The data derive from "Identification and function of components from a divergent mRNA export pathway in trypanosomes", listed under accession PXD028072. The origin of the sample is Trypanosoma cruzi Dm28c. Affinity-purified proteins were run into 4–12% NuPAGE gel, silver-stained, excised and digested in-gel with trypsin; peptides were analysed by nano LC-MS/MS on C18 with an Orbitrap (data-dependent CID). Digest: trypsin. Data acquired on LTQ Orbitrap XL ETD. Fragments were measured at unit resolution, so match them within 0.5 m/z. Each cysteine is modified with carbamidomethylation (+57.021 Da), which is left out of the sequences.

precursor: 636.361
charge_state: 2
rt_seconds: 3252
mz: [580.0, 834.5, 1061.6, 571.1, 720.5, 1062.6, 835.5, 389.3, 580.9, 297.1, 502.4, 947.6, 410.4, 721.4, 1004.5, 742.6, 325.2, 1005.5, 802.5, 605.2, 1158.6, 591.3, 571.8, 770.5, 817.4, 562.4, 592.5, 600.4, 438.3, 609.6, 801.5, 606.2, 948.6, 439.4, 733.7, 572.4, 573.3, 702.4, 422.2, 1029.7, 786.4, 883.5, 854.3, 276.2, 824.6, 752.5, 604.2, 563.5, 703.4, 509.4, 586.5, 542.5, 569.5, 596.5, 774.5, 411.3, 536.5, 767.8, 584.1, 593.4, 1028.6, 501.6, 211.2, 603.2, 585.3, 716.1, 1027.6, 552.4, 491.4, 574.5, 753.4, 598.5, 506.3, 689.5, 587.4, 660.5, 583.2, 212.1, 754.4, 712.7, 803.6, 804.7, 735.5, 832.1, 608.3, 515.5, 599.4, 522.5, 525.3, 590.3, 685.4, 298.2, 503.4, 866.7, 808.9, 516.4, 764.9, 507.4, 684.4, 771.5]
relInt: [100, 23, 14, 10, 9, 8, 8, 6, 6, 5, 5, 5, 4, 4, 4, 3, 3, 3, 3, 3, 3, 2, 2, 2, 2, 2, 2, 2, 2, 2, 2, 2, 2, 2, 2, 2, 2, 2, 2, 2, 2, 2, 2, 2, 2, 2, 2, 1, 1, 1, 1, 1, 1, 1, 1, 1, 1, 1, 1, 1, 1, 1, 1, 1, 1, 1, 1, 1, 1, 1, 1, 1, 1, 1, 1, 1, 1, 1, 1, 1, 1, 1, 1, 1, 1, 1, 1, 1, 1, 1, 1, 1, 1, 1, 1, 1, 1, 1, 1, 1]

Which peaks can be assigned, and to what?
mz,ion
297.1,a4
325.2,b4
389.3,y3
410.4,a5
438.3,b5
502.4,y4
503.4,y4 13C
571.1,y11-H2O++
580.0,y11++
720.5,y6
721.4,y6 13C
770.5,b8
771.5,b8 13C
817.4,y7-NH3
834.5,y7
835.5,y7 13C
947.6,y8
948.6,y8 13C
1004.5,y9
1005.5,y9 13C
1061.6,y10
1062.6,y10 13C
1158.6,y11

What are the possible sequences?
LPGGINSMILTR (confidence 99%)

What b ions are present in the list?
b4, b5 and b8.